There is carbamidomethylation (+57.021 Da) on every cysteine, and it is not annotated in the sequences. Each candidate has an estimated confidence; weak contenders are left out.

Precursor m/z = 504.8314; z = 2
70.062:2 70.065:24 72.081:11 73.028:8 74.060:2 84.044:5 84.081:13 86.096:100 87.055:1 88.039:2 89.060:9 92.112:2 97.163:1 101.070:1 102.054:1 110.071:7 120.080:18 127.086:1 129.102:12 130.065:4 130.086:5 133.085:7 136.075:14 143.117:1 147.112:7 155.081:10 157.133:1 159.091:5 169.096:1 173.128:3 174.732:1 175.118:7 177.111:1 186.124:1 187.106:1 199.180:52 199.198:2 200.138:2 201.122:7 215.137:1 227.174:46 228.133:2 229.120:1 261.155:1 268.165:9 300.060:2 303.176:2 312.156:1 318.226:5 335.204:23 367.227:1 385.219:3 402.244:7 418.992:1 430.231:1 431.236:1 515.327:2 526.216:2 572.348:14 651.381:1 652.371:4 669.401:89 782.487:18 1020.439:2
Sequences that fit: {"IIIPGIVGAR": "99%"}
Mods: none; Formula: C47H85N13O11; Monoisotopic mass: 1007.6492 Da; Cleavages seen: 7 of 9
Ions assigned: 70.065 (imm(P)); 72.081 (imm(V)); 86.096 (imm(L/I)); 127.086 (int(PG-CO)); 155.081 (int(PG)); 175.118 (y1); 199.180 (a2); 227.174 (b2); 228.133 (int(VGA)); 268.165 (int(IPG)); 303.176 (y3); 335.204 (y7++); 385.219 (y4-NH3); 402.244 (y4); 515.327 (y5); 572.348 (y6); 652.371 (y7-NH3); 669.401 (y7); 782.487 (y8)

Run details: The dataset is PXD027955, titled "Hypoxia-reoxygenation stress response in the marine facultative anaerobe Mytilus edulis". The sample was obtained from Mytilus edulis. Sample conditions: material: digestive gland mitochondria; extract: phosphoprotein enrichment; treatment: hypoxia-reoxygenation (10 min anoxia, 15 min reoxygenation). The proteins underwent trypsin digestion. The mass spectrometer was Q Exactive.